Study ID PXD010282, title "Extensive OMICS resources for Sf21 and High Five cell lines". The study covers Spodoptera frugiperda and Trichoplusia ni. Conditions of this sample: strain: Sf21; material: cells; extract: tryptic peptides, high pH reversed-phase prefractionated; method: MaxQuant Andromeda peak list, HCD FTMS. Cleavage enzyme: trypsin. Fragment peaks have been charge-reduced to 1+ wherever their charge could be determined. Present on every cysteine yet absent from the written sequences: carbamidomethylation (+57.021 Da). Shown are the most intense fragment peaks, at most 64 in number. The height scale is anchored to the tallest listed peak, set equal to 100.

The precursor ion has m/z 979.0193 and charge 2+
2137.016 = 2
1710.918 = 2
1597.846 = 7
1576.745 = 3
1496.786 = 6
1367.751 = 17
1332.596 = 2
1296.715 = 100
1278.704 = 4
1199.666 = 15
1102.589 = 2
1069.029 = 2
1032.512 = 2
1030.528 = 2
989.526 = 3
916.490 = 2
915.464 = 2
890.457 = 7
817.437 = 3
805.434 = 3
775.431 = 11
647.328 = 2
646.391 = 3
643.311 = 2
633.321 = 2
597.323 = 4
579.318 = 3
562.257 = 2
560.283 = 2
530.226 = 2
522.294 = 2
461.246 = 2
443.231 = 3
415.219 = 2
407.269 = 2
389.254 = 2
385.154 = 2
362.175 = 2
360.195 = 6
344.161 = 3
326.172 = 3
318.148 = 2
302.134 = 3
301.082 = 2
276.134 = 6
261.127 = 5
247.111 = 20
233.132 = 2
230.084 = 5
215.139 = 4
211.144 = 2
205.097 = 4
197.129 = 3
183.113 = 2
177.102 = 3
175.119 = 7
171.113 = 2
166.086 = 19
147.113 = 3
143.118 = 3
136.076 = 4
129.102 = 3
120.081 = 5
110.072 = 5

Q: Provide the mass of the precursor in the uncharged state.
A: Subtract 1.00728 from the m/z and multiply the result by 2: 1956.024 Da.

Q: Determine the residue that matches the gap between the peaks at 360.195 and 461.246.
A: The separation is 101.051, consistent with threonine (T) at residue mass 101.048.

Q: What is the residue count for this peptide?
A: It has 18 residues.

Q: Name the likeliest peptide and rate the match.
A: VM[+15.9949]LTEAPPLVDEASVLTR
Confidence: 0.99
Could also be: none found

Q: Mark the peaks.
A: y1 = 175.119 | y3 = 389.254 | y6 = 646.391 | y7 = 775.431 | y8 = 890.457 | y9 = 989.526 | y11 = 1199.666 | y12 = 1296.715 | y13 = 1367.751 | y14 = 1496.786 | y15 = 1597.846 | y16 = 1710.918 | b2 = 247.111 | b3 = 360.195 | b4 = 461.246 | y12-H2O = 1278.704 | b2-CH4SO = 183.113 | b4-H2O = 443.231 | b6-CH4SO = 597.323 | b6-H2O = 643.311 | internal LT-H2O = 197.129 | internal PL = 211.144 | internal LT = 215.139 | internal M[+15.9949]L-CO = 233.132 | internal M[+15.9949]L = 261.127 | internal TEA = 302.134 | internal M[+15.9949]LT = 362.175 | internal LTEA = 415.219 | internal PPLVD = 522.294

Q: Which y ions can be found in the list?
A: y1, y3, y6, y7, y8, y9, y11, y12, y13, y14, y15 and y16.

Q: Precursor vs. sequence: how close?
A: m/z (calc) = 979.0192; error = +0.1 ppm.

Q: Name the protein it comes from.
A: Ankyrin repeat and zinc finger domain-containing protein 1 (LOC118269295, A0A9R0D517, Spodoptera frugiperda), residues 33 to 50.

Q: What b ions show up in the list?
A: b2, b3 and b4.